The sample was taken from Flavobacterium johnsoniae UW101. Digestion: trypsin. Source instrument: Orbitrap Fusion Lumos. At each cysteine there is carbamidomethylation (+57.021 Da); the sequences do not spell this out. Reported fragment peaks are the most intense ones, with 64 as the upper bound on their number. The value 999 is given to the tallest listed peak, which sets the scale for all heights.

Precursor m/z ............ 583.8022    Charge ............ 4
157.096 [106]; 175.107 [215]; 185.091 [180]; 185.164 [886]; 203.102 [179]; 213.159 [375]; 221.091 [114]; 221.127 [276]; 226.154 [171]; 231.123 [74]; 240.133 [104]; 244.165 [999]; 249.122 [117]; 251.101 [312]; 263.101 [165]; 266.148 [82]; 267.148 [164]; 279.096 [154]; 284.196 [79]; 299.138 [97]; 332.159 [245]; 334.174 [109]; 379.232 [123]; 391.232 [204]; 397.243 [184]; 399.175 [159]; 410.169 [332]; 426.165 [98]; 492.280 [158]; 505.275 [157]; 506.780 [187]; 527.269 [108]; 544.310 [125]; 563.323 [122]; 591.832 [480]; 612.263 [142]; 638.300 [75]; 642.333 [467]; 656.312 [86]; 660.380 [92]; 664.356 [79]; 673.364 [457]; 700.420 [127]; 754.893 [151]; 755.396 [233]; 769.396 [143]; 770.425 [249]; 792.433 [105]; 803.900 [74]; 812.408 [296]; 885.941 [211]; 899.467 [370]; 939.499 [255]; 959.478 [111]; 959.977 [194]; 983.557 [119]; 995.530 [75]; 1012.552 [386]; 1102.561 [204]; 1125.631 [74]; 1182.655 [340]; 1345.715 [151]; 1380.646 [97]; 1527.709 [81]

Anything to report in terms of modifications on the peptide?
No, nothing to report.

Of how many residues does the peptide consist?
Length: 19 residues.

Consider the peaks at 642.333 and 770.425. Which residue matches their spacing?
The gap equals 128.092 and corresponds to lysine (K), which has a residue mass of 128.095.

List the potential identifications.
IVTTFFDYYGLLEKHNFPK (99%)

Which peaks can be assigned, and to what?
175.11 = internal TT-CO; 185.09 = internal TT-H2O; 185.16 = a2+; 203.10 = internal TT; 213.16 = b2+; 221.09 = internal YG; 221.13 = internal TF-CO; 226.15 = y2-H2O+; 244.17 = y2+; 249.12 = internal TF; 251.10 = internal DY-CO; 263.10 = internal FD; 279.10 = internal DY; 284.20 = internal GLL; 334.17 = internal YGL; 391.23 = y3+; 397.24 = b4-H2O+; 399.18 = internal HNF; 410.17 = internal FFD; 426.17 = internal FDY; 505.28 = y4+; 506.78 = y8++; 527.27 = internal KHNF; 544.31 = b5-H2O+; 563.32 = y9++; 591.83 = y10++; 642.33 = y5+; 664.36 = y11-H2O++; 673.36 = y11++; 754.89 = y12++; 755.40 = y12++ iso1; 770.43 = y6+; 803.90 = y13-NH3++; 812.41 = y13++; 885.94 = y14++; 899.47 = y7+; 959.48 = y15++; 959.98 = y15++ iso1; 995.53 = y8-NH3+; 1012.55 = y8+; 1125.63 = y9+; 1182.66 = y10+; 1345.72 = y11+